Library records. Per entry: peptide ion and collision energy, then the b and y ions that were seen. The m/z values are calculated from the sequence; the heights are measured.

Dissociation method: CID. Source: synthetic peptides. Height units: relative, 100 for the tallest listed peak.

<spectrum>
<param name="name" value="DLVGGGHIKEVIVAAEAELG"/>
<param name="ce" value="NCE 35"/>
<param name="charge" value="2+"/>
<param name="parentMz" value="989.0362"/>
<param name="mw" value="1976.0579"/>
<mz_values>951.520 894.978 830.457 794.938 1317.753 1218.684 730.417 971.541 1388.790 694.898 759.388 931.523 1105.600 749.394 874.981 1459.827 660.320 589.283 659.380 796.936 872.472 877.489 442.230 518.246 636.310 739.914 825.446 1006.532 1228.678 553.304 671.385 768.425 1588.869</mz_values>
<intensity_values>100 55 41 31 18 13 12 10 10 8 7 7 6 5 5 5 4 3 3 3 3 3 2 2 2 2 2 2 2 1 1 1 1</intensity_values>
<label>"b19++" "b18++" "b17++" "b16++" "b13" "b12" "b15++" "y10" "b14" "b14++" "y8" "y19++" "b11" "b8" "y18++" "b15" "y7" "y6" "b13++" "y16++" "y9" "b9" "b5" "y5" "b7" "y14++" "y17++" "b10" "y12" "b11++" "y13++" "y15++" "b16"</label>
</spectrum>

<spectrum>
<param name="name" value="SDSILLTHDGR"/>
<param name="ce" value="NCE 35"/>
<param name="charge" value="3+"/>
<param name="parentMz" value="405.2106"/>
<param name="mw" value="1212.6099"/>
<mz_values>506.283 203.066 349.683 462.767 293.141 563.796 585.274 406.225 175.119 232.140 242.617 290.098 347.167 484.226</mz_values>
<intensity_values>100 17 10 9 7 6 6 5 4 3 2 2 2 2</intensity_values>
<label>"y9++" "b2" "y6++" "y8++" "y5++" "y10++" "y5" "y7++" "y1" "y2" "y4++" "b3" "y3" "y4"</label>
</spectrum>

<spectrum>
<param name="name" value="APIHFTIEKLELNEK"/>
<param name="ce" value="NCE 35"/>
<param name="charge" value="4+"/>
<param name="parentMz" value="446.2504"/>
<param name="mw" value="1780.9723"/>
<mz_values>570.986 538.635 558.319 750.906 500.940 501.777 608.843 682.377 373.208 419.240 455.245 503.282 427.240 437.256 745.409</mz_values>
<intensity_values>100 60 11 6 5 4 4 4 2 2 2 2 1 1 1</intensity_values>
<label>"y14+++" "y13+++" "y9++" "y12++" "y12+++" "y8++" "y10++" "y11++" "y6++" "b4" "b8++" "y4" "b11+++" "y7++" "y6"</label>
</spectrum>

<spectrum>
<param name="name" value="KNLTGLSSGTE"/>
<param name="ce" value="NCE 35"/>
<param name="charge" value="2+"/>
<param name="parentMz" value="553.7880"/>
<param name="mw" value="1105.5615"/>
<mz_values>627.382 480.194 959.516 714.414 457.277 650.299 751.347 801.446 858.468 393.162 356.229 249.108 306.130 514.298 357.711 593.278 864.431 243.145</mz_values>
<intensity_values>100 89 38 33 30 28 24 20 15 12 11 8 7 7 6 5 5 2</intensity_values>
<label>"b6" "y5" "b10" "b7" "b4" "y7" "y8" "b8" "b9" "y4" "b3" "y2" "y3" "b5" "b7++" "y6" "y9" "b2"</label>
</spectrum>

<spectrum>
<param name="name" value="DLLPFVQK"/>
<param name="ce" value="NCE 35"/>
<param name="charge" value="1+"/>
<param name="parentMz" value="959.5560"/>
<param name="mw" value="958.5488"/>
<mz_values>618.361 844.529 685.392 731.445 374.240 813.451 586.324 521.308 275.171</mz_values>
<intensity_values>100 18 14 9 6 6 5 3 1</intensity_values>
<label>"y5" "y7" "b6" "y6" "y3" "b7" "b5" "y4" "y2"</label>
</spectrum>

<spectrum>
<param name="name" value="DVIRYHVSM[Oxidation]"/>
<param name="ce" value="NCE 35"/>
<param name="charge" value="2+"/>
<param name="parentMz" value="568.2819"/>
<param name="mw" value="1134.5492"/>
<mz_values>883.478 784.410 485.759 253.085 442.243 392.709 461.234 484.288 510.768 352.154 808.377 970.510 647.351 489.213 652.276 921.461 166.053 215.103 404.692 328.187</mz_values>
<intensity_values>100 68 57 42 37 27 18 15 14 13 13 12 11 10 10 10 5 4 4 1</intensity_values>
<label>"b7" "b6" "b8++" "y2" "b7++" "b6++" "y7++" "b4" "y8++" "y3" "y6" "b8" "b5" "y4" "y5" "y7" "y1" "b2" "y6++" "b3"</label>
</spectrum>

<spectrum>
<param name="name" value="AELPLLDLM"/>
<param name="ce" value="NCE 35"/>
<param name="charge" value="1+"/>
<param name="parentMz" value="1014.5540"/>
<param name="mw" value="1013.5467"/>
<mz_values>865.503 701.390 752.419 637.392 814.474 524.308 411.224 491.253</mz_values>
<intensity_values>100 79 39 30 22 15 3 2</intensity_values>
<label>"b8" "y6" "b7" "b6" "y7" "b5" "b4" "y4"</label>
</spectrum>

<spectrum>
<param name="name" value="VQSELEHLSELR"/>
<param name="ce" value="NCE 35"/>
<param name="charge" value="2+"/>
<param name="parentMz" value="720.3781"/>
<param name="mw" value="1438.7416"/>
<mz_values>1212.622 606.815 754.421 883.463 504.278 617.362 996.547 936.479 823.394 1152.553 670.844 1125.590 288.203 1265.637 1023.511 417.246 563.299 228.134 686.336 315.166 377.714 444.209 498.777 557.293 633.322 442.235</mz_values>
<intensity_values>100 93 71 64 53 42 42 36 22 20 16 16 13 13 11 9 9 7 7 4 4 4 4 4 4 2</intensity_values>
<label>"y10" "y10++" "y6" "y7" "y4" "y5" "y8" "b8" "b7" "b10" "y11++" "y9" "y2" "b11" "b9" "y3" "y9++" "b2" "b6" "b3" "y6++" "b4" "y8++" "b5" "b11++" "y7++"</label>
</spectrum>

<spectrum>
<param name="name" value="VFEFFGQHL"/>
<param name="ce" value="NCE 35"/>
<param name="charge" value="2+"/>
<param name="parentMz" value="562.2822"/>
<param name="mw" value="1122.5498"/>
<mz_values>877.420 748.378 601.309 454.241 247.144 376.187 523.255 670.324 512.748 496.735 269.161 1024.489 855.404 397.219 439.214 727.345 301.158 992.462</mz_values>
<intensity_values>100 63 45 39 36 20 19 19 17 12 6 6 4 3 3 3 2 2</intensity_values>
<label>"y7" "y6" "y5" "y4" "b2" "b3" "b4" "b5" "y8++" "b8++" "y2" "y8" "b7" "y3" "y7++" "b6" "y5++" "b8"</label>
</spectrum>

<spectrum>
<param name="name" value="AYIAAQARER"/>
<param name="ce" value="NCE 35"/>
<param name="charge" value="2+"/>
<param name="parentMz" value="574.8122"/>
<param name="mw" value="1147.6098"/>
<mz_values>974.505 235.108 348.192 457.762 401.220 801.433 175.119 531.300 539.294 730.395 845.463 419.229 460.263 304.162 659.358 490.266 487.756 365.701 914.517 330.183 689.362 618.325</mz_values>
<intensity_values>100 51 49 47 31 30 27 27 25 22 22 21 17 16 16 13 12 10 9 5 5 4</intensity_values>
<label>"b9" "b2" "b3" "y8++" "y7++" "y7" "y1" "y4" "y9++" "y6" "b8" "b4" "y3" "y2" "y5" "b5" "b9++" "y6++" "y8" "y5++" "b7" "b6"</label>
</spectrum>

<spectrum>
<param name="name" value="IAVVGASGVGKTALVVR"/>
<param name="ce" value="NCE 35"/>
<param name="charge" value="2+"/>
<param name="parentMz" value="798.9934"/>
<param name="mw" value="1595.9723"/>
<mz_values>843.541 1214.722 657.399 1086.663 999.631 706.933 658.425 607.864 786.520 742.451 942.609 1157.700 754.446 1313.790 557.377 655.377 579.354 1422.868 284.197 543.835 1040.610 373.256 486.340 598.356 939.562 1111.647 1224.731 274.187 440.287 511.324 1323.799 383.265 500.319 556.327 811.467 1412.858 422.274 612.869 662.403 711.938 471.808</mz_values>
<intensity_values>100 89 81 72 67 59 42 39 30 25 25 24 19 18 16 12 11 9 8 8 8 7 7 7 7 6 6 5 5 5 5 4 4 3 3 3 2 2 2 2 1</intensity_values>
<label>"y8" "y13" "y14++" "y11" "y10" "y15++" "y6" "y13++" "y7" "y16++" "y9" "y12" "b9" "y14" "y5" "b8" "y12++" "b16" "b3" "y11++" "b12" "y3" "y4" "b7" "b11" "b13" "b14" "y2" "b5" "b6" "b15" "b4" "y10++" "b13++" "b10" "y15" "y8++" "b14++" "b15++" "b16++" "y9++"</label>
</spectrum>

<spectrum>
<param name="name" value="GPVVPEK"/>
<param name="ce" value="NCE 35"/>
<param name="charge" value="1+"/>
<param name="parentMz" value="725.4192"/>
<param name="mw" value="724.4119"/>
<mz_values>373.208 472.277 579.314 353.218 254.150 276.155 450.271</mz_values>
<intensity_values>100 13 7 5 3 2 2</intensity_values>
<label>"y3" "y4" "b6" "b4" "b3" "y2" "b5"</label>
</spectrum>

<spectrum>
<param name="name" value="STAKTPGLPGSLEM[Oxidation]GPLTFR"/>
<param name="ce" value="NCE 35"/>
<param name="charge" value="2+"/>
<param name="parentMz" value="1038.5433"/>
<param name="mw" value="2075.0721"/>
<mz_values>1587.820 1320.662 489.267 756.425 995.027 1688.868 794.414 844.937 388.219 827.429 837.429 944.503 997.531 660.834 690.393 908.985 633.372 910.499 1386.693 1490.767 745.887 853.478 966.471 1239.658 1433.746 1653.852 586.320 717.376 951.487 1110.615 322.187 536.319 643.341 693.850 770.887 877.953 1079.555 1223.609 1443.715 423.235 499.269 620.333</mz_values>
<intensity_values>100 96 25 22 18 18 11 11 9 9 9 9 9 8 8 8 6 5 5 5 4 4 4 4 4 4 3 3 3 3 2 2 2 2 2 2 2 2 2 1 1 1</intensity_values>
<label>"y15" "y12" "b5" "b8" "y19++" "y16" "y15++" "y16++" "b4" "b17++" "y7" "y18++" "b11" "y12++" "y6" "y17++" "y5" "b10" "b14" "y14" "y14++" "b9" "y8" "b13" "y13" "b17" "b6" "y13++" "b19++" "b12" "y2" "y4" "b7" "b14++" "b16++" "b18++" "y9" "y11" "b15" "y3" "b11++" "b13++"</label>
</spectrum>